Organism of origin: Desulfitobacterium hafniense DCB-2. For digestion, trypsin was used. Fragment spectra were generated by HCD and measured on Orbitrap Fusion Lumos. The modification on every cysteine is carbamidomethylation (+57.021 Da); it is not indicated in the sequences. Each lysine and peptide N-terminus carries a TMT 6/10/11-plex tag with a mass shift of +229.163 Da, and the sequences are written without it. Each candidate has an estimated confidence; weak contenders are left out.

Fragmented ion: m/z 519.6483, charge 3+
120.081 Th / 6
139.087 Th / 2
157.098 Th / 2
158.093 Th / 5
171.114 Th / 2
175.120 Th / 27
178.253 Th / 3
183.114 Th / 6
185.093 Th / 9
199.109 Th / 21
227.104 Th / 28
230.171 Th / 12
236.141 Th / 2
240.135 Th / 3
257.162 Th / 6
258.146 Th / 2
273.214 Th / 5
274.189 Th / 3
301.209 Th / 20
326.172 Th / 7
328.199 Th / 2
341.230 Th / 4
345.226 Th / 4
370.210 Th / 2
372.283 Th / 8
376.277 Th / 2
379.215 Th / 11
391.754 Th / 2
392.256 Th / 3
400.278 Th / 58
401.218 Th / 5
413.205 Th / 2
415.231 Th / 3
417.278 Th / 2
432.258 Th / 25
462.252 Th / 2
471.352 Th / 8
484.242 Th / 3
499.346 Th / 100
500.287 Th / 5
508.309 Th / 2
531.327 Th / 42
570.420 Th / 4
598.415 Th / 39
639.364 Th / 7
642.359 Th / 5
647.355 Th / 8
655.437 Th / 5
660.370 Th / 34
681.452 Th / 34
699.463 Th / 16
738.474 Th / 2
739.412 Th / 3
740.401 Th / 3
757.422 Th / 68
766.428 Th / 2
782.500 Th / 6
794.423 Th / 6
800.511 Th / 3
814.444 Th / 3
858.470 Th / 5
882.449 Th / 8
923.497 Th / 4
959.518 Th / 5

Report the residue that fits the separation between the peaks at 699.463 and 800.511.
That is a gap of 101.048, so it matches threonine (T) (residue mass 101.048).

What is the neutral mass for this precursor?
Taking the proton mass 1.00728 off the m/z and then multiplying by 3 gives 1555.923 Da.

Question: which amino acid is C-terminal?
Arginine, symbol R.

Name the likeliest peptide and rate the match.
1. AVVVTTPEVSAVR | 99%

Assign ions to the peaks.
175.120 y1 | 274.189 y2 | 345.226 y3 | 432.258 y4 | 531.327 y5 | 660.370 y6 | 757.422 y7 | 379.215 y7^2 | 858.470 y8 | 959.518 y9 | 301.209 b1 | 400.278 b2 | 499.346 b3 | 598.415 b4 | 699.463 b5 | 800.511 b6 | 158.093 y1-17 | 257.162 y2-17 | 328.199 y3-17 | 415.231 y4-17 | 642.359 y6-18 | 739.412 y7-18 | 740.401 y7-17 | 370.210 y7-18^2 | 681.452 b5-18 | 782.500 b6-18 | 273.214 a1 | 372.283 a2 | 471.352 a3 | 570.420 a4 | 171.114 int AV | 199.109 int TP | 227.104 int PE | 240.135 int VSA-18 | 258.146 int VSA | 326.172 int PEV | 413.205 int PEVS | 484.242 int PEVSA | 230.171 whole tag

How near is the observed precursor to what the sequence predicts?
The calculated m/z equals 519.6452; accordingly, the error equals +6.0 ppm.